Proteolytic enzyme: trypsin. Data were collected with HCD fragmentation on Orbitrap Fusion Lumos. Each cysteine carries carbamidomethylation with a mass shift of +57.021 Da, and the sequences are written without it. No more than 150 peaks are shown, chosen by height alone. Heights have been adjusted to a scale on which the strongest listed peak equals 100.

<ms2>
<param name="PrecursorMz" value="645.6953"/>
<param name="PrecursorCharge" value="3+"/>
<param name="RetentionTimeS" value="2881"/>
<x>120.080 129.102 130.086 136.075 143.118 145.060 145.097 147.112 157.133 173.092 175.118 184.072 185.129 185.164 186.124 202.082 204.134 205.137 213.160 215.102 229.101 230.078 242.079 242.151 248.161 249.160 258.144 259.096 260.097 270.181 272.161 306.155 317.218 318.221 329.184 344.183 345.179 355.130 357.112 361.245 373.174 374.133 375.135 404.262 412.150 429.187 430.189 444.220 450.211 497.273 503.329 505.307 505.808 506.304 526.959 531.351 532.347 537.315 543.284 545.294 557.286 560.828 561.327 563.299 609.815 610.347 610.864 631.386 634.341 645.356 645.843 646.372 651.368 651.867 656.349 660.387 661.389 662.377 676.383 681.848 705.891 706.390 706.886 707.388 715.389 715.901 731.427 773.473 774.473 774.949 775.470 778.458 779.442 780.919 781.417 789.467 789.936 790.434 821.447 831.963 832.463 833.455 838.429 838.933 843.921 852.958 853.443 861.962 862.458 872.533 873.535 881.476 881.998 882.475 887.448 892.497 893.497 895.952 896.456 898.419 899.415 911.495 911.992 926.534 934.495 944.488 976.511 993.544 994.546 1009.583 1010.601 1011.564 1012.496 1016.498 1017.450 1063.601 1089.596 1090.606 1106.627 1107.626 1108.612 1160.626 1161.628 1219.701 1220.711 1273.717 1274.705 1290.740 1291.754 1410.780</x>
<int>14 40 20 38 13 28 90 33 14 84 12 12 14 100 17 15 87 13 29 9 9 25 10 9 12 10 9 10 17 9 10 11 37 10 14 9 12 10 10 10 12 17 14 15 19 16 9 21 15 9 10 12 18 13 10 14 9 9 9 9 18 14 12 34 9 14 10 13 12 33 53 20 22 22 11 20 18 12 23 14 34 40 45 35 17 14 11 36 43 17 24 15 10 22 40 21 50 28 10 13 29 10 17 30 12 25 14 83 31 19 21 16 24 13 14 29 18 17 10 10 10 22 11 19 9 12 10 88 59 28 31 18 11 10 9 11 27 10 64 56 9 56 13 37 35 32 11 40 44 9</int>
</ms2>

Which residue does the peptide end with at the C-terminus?
Lysine, written K.

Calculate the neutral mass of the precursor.
With 1.00728 as the proton mass, (m/z − 1.00728) × 3 = 1934.064 Da.

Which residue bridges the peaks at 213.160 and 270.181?
Observed 57.021, residue mass 57.021, matched to glycine (G).

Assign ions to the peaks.
147.112 y1+ +K, 248.161 y2+ +T, 361.245 y3+ +L, 563.299 y5+ +SD, 676.383 y6+ +L, 789.467 y7+ +L, 926.534 y8+ +H, 1089.596 y9+ +Y, 545.294 y9++, 1160.626 y10+ +A, 1273.717 y11+ +I, 1410.780 y12+ +H, 705.891 y12++, 789.936 y14++ +PA, 833.455 y15++ +S, 861.962 y16++ +G, 911.495 y17++ +V, 213.160 b2+ +LV, 270.181 b3+ +G, 129.102 y1-H2O+, 130.086 y1-NH3+, 780.919 y14-H2O++, 781.417 y14-NH3++, 852.958 y16-H2O++, 853.443 y16-NH3++, 185.164 a2+, 306.155 internal PAH, 136.075 Y immonium, 706.390 y12++ isotope, 706.886 y12++ 2nd isotope, 707.388 y12++ 3rd isotope, 790.434 y14++ isotope, 862.458 y16++ isotope, 911.992 y17++ isotope, 1090.606 y9+ isotope, 1161.628 y10+ isotope

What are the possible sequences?
LVGSPAHIAYHLLSDLTK
Est. probability: 99%
Alternative assignments: n/a

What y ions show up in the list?
y1, y2, y3, y5, y6, y7, y8, y9, y10, y11, y12, y14, y15, y16 and y17.